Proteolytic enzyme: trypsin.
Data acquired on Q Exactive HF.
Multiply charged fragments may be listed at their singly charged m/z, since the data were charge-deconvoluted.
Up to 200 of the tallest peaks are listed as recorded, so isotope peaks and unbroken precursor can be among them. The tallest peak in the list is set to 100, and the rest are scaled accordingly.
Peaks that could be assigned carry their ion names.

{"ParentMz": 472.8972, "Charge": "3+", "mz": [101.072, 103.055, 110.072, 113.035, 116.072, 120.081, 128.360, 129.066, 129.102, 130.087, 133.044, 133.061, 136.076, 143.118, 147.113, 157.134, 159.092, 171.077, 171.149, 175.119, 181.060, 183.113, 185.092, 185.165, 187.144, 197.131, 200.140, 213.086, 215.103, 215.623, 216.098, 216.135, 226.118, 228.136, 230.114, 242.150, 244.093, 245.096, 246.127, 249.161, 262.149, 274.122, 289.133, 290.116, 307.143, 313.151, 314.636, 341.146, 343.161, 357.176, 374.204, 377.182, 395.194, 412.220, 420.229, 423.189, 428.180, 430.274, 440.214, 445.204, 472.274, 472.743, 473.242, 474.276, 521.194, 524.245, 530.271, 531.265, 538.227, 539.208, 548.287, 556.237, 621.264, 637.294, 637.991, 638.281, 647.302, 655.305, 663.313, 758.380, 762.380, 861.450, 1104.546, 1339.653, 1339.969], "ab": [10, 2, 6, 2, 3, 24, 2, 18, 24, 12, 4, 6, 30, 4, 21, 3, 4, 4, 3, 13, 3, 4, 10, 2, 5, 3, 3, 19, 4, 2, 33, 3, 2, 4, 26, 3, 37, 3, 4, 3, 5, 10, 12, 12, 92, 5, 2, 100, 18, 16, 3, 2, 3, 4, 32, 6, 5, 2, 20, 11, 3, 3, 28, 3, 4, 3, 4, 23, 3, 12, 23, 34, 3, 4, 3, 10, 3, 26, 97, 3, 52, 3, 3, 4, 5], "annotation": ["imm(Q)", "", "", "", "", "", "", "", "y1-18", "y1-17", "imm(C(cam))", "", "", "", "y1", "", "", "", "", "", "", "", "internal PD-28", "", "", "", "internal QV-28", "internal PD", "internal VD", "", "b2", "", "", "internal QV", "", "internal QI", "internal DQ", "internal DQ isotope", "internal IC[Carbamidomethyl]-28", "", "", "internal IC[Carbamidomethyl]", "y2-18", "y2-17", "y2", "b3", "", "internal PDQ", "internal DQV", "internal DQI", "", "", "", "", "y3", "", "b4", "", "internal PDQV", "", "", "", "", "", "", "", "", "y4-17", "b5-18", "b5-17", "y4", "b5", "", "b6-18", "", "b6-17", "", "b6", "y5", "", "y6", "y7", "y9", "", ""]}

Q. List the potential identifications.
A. TNPDQVVDQIC[Carbamidomethyl]K
How sure: 99%

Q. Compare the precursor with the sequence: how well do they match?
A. The calculated value is m/z 472.8978, and the resulting error is -1.2 ppm.